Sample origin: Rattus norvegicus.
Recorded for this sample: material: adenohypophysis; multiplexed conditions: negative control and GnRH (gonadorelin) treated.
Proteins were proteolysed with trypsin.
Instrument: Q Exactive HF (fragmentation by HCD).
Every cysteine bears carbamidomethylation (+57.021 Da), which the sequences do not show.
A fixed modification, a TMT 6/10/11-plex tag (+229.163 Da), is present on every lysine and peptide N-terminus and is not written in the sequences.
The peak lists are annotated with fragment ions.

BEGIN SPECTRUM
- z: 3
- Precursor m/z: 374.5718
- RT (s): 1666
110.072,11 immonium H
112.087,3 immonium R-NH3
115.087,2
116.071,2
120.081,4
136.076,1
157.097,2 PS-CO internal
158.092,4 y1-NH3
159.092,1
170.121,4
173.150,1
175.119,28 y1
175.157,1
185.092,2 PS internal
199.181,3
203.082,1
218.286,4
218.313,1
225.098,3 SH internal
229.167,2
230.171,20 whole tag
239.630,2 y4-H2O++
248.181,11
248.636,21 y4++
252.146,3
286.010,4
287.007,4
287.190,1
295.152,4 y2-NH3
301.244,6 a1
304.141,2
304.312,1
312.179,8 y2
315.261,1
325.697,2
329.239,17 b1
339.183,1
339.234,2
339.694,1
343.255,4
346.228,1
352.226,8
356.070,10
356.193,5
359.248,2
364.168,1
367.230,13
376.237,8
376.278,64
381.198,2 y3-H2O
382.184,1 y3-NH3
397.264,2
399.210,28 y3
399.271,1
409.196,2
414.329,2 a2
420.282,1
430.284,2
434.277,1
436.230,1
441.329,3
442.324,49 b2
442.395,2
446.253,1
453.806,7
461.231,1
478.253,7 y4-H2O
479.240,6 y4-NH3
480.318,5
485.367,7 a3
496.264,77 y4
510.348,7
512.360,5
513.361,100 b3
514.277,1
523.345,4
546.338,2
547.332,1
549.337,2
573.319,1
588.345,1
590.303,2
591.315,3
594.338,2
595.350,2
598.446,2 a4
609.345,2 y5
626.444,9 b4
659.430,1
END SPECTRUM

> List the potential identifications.
VLALPSHR (99%)

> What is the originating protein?
RNA binding motif protein 28 (Rbm28, D4A5K7), residues 644 to 651 (not unique: other genes encoding it, 1).

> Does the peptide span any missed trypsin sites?
Zero.

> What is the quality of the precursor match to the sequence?
Calc. m/z 374.5713, error +1.4 ppm.